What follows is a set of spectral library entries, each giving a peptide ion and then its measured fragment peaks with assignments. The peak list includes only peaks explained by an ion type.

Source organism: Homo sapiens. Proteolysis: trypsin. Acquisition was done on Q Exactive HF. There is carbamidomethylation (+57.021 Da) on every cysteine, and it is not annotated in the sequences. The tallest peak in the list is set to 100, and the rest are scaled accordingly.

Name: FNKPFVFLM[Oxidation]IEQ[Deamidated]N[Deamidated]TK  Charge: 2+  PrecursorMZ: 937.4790
120.081 29 immonium F
129.102 100 y1-H2O
130.086 5 y1-NH3
147.112 9 y1
245.092 3 b2-NH3
248.160 13 y2
262.117 8 b2
344.196 15 internal PFV
373.182 6 b3-NH3
491.263 7 internal PFVF
604.351 4 internal PFVFL
621.265 3 y5
733.394 5 b6
751.382 5 internal PFVFLM[Oxidation]
806.925 3 y13++
881.407 3 y7
994.493 5 y8
1141.550 6 y9
1420.738 16 y12-CH4SO
1484.736 11 y12
Estimated confidence: highly likely, 90%